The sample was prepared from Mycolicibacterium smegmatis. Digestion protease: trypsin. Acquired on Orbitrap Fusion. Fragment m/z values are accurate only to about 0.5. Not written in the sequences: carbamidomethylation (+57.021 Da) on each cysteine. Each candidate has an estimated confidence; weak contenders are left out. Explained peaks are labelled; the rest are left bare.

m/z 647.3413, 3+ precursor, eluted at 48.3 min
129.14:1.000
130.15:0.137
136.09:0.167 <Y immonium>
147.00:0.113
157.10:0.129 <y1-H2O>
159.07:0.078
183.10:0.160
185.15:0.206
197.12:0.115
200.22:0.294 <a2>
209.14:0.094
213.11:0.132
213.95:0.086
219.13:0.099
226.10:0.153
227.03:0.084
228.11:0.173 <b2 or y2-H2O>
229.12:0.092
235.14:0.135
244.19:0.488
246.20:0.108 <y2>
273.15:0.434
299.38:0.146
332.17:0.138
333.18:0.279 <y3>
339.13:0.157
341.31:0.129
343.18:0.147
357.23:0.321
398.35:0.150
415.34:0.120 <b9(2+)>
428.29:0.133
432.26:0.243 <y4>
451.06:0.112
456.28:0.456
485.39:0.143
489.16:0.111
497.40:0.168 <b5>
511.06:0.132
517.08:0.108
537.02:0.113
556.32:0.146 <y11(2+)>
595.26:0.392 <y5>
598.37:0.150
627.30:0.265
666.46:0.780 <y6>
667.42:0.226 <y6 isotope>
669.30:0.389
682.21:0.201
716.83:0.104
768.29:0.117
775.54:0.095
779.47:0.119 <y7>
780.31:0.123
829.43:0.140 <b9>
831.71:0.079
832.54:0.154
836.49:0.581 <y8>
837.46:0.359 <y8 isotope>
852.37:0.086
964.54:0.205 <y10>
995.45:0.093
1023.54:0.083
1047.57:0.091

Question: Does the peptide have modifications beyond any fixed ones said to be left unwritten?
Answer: Yes. What should be reported: oxidation on M9 and oxidation on M10.

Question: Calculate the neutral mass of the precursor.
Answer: Multiplying (m/z − 1.00728) by 3 gives a neutral mass of 1939.002 Da.

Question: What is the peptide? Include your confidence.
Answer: KVGVLGAGM[Oxidation]M[Oxidation]GAGIAYVSAR
Assignment confidence: very strong, 99%
Runners-up: nothing close

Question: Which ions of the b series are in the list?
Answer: b5 and b9.